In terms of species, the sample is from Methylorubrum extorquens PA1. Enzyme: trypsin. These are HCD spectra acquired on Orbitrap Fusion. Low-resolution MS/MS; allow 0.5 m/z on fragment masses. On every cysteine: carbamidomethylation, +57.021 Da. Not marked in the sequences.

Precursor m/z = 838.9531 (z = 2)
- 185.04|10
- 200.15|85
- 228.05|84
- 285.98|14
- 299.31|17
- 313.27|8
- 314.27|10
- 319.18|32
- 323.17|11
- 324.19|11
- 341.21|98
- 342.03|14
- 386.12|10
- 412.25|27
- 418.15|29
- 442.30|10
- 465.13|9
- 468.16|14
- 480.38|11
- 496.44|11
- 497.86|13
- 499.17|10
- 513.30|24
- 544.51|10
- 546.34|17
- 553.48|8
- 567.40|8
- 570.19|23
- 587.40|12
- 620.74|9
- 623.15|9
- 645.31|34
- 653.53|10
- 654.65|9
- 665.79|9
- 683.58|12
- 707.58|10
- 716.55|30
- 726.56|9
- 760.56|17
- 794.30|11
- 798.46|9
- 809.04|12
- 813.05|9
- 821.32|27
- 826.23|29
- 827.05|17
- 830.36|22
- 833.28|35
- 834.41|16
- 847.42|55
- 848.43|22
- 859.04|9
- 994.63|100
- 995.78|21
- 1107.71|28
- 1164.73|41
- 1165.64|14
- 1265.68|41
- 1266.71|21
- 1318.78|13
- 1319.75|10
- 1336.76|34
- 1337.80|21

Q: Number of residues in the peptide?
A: Residue count: 16.

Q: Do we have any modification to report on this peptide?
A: None.

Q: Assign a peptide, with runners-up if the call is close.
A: NLLATGLFSDVQVSGR [secure]

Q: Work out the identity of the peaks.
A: 200.15 [a2], 228.05 [b2], 313.27 [a3], 319.18 [y3], 323.17 [b3-H2O], 324.19 [b3-NH3], 341.21 [b3], 412.25 [b4], 418.15 [y4], 496.44 [b5-NH3], 497.86 [y9²⁺], 513.30 [b5], 546.34 [y5], 553.48 [b6-NH3], 570.19 [b6], 645.31 [y6], 683.58 [b7], 716.55 [y14-H2O²⁺], 760.56 [y7], 847.42 [y8], 848.43 [y8 13C], 994.63 [y9], 995.78 [y9 13C], 1107.71 [y10], 1164.73 [y11], 1165.64 [y11 13C], 1265.68 [y12], 1266.71 [y12 13C], 1336.76 [y13], 1337.80 [y13 13C]